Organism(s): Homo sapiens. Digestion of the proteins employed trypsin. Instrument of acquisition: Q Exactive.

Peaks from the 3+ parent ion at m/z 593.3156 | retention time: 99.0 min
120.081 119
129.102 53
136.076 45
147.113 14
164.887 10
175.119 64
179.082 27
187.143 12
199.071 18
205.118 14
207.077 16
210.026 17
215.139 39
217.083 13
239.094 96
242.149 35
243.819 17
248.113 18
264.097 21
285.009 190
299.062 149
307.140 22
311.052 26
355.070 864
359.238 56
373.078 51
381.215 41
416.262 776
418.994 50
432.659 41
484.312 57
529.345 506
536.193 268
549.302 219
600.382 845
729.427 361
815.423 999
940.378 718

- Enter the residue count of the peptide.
  It has 16 residues.

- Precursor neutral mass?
  Applying (m/z − 1.00728) × 3 yields 1776.925 Da.

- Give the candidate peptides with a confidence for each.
  KLEISDEFSEAIGALR [secure, 99%]

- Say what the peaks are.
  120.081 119 immonium F
129.102 53 ?
136.076 45 ?
147.113 14 ?
164.887 10 ?
175.119 64 y1
179.082 27 ?
187.143 12 ?
199.071 18 int. SE-H2O
205.118 14 ?
207.077 16 ?
210.026 17 ?
215.139 39 ?
217.083 13 int. SE
239.094 96 ?
242.149 35 int. AIG
243.819 17 ?
248.113 18 ?
264.097 21 ?
285.009 190 ?
299.062 149 ?
307.140 22 ?
311.052 26 ?
355.070 864 ?
359.238 56 y3
373.078 51 ?
381.215 41 ?
416.262 776 y4
418.994 50 ?
432.659 41 ?
484.312 57 b4
529.345 506 y5
536.193 268 ?
549.302 219 ?
600.382 845 y6
729.427 361 y7
815.423 999 b7
940.378 718 ?